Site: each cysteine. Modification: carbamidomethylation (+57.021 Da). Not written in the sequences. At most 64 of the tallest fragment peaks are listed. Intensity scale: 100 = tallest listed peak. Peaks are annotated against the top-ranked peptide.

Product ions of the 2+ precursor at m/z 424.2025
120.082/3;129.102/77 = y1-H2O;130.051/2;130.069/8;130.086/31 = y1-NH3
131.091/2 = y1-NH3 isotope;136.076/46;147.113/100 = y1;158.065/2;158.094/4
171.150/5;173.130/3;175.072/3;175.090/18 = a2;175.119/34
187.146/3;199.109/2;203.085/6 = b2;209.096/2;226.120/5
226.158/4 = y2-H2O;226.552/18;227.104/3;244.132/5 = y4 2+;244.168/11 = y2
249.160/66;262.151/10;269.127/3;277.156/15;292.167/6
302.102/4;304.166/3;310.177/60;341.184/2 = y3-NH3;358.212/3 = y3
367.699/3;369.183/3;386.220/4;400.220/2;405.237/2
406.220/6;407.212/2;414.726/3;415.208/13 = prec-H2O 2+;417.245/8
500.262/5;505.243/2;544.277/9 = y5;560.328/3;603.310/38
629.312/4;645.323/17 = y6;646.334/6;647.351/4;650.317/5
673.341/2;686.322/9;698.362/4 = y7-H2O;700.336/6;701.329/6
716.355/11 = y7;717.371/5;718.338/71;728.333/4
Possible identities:
1. MATGENPK: 0.99
Formula: C34H58N10O13S
Calculated mass: 846.3906 Da
Protein match: Amidohydrolase (CBS1_09760, A0ABX5QU55)
Precursor neutral mass: 846.390 Da
Order taken from the database: none

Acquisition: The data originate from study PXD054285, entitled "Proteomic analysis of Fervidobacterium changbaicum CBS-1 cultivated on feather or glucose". The sample is from Fervidobacterium changbaicum. Conditions of this sample: strain: CBS-1; genome: CP026721. Protease for the digest: trypsin. The mass spectrometer was Orbitrap Exploris 480.